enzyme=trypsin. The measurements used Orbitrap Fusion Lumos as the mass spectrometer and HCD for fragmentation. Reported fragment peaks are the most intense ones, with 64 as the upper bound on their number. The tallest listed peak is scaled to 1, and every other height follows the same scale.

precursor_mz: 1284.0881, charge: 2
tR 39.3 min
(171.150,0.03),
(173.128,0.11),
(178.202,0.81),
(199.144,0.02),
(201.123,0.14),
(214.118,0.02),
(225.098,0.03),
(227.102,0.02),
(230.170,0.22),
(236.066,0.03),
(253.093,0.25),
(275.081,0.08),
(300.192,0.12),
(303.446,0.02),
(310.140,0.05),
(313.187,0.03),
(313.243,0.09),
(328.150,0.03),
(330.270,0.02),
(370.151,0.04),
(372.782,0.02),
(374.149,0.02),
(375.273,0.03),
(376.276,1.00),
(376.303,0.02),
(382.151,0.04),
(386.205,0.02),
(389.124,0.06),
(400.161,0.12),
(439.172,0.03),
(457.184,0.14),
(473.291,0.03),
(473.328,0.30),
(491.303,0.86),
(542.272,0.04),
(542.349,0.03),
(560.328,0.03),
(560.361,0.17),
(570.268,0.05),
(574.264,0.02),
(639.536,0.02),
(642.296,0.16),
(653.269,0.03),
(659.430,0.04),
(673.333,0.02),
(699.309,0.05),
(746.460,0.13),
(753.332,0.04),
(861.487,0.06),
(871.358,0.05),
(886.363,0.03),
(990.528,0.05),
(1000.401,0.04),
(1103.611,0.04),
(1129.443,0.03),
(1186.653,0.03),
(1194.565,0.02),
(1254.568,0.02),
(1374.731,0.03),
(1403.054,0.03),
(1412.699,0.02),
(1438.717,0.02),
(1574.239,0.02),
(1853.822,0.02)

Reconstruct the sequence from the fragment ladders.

Precursor: m/z 1284.0881; charge: 2+; neutral mass: 2566.162 Da.

Beginning at water plus a proton (19.018), read the y ions from the C-terminus:
y1 376.276: +357.258 = K(+229.16)
y2 473.328: +97.052 = P
y3 560.361: +87.033 = S
y4 659.430: +99.069 = V
y5 746.460: +87.030 = S
y6 861.487: +115.027 = D
y7 990.528: +129.041 = E
y8 1103.611: +113.083 = L/I
y(n) 1438.717: +335.106 = an open gap
Spacing between the final y ion and MH+: 1128.45 = an open gap

b ions, from the N-terminus, starting at a proton (1.007):
b2 253.093: +252.086 = a mass that would fit D + H
b3 400.161: +147.068 = F
b4 457.184: +57.023 = G
b5 570.268: +113.084 = L/I
b6 699.309: +129.041 = E
b8 871.358: +172.049 = a mass that would fit D + G
b9 1000.401: +129.043 = E
b10 1129.443: +129.042 = E

These singly charged ions give only part of the sequence: (252.086 Da)FGLE(172.049 Da)EE(335.106 Da)LEDSVSPK[TMT6plex]. I and L are not distinguished.

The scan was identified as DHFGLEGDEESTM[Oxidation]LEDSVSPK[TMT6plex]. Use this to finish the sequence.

DH accounts for the 252.086 gap (calc. 252.086).
GD accounts for the 172.049 gap (calc. 172.048).
STM[Oxidation] accounts for the 335.106 gap (calc. 335.115).
The whole peptide comes to 2566.158 Da, against 2566.162 measured.

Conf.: 99%
Annotation: 225.098 a2 | 230.170 intact tag | 253.093 b2 | 376.276 y1 | 382.151 b3-H2O | 400.161 b3 | 439.172 b4-H2O | 457.184 b4 | 473.328 y2 | 542.272 a5 | 542.349 y3-H2O | 560.361 y3 | 570.268 b5 | 659.430 y4 | 699.309 b6 | 746.460 y5 | 861.487 y6 | 871.358 b8 | 990.528 y7 | 1000.401 b9 | 1103.611 y8 | 1129.443 b10 | 1186.653 y9-CH4SO | 1374.731 y11-CH4SO | 1438.717 y11